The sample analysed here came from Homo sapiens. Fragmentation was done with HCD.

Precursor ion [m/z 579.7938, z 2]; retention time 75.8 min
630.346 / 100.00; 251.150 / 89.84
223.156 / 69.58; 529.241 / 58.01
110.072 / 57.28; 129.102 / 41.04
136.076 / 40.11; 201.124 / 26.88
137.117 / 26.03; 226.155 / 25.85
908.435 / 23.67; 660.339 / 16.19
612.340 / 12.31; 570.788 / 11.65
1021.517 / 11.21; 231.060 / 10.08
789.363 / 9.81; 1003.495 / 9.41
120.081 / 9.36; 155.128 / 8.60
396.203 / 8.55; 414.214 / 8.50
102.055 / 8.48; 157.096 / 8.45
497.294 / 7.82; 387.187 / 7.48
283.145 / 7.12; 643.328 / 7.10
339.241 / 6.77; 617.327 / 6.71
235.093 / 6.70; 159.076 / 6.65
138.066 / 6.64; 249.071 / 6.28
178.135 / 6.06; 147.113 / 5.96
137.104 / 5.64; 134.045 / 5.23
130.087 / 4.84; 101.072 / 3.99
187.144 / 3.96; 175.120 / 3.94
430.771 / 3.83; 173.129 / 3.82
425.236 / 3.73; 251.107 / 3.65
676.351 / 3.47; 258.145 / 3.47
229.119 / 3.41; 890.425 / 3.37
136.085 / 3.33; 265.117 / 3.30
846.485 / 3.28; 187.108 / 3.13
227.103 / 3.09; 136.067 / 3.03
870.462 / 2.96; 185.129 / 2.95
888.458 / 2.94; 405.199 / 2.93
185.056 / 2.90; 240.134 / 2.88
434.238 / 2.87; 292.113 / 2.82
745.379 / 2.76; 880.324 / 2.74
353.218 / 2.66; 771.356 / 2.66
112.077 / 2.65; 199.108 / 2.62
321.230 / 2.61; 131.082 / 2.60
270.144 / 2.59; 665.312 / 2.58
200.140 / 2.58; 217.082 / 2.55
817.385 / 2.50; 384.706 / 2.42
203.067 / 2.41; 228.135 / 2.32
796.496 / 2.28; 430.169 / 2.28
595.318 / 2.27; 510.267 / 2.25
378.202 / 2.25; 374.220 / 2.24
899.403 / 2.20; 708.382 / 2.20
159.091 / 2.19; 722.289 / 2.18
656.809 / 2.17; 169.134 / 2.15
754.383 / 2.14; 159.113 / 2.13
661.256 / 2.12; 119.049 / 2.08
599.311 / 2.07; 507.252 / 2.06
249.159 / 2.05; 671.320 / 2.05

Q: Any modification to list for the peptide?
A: No, there is none to report.

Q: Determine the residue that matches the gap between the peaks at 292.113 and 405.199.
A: With a residue mass of 113.084, leucine or isoleucine (L/I) matches the gap of 113.086.

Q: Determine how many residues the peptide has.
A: Its length is 10 residues.

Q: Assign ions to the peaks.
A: 110.072 = imm H, 131.082 = internal GT-28, 134.045 = y1, 136.076 = imm Y, 159.076 = internal GT, 217.082 = y2-18, 223.156 = a2, 226.155 = internal PK, 235.093 = y2, 251.150 = b2, 258.145 = y5-18^2+, 292.113 = y3, 339.241 = internal PKL, 387.187 = y4-18, 396.203 = b3-18, 405.199 = y4, 414.214 = b3, 425.236 = b7-18^2+, 434.238 = b7^2+, 529.241 = b4, 570.788 = parent-18^2+, 612.340 = y6-18, 630.346 = y6, 745.379 = y7, 754.383 = b6, 890.425 = y8-18, 908.435 = y8, 1021.517 = y9

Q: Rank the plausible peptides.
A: HLYDPKLGTD - 99%

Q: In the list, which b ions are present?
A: b2, b3, b4, b6 and b7.

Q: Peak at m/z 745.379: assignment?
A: At m/z 745.379: y7, corresponding to the last 7 residues (DPKLGTD), charge 1+.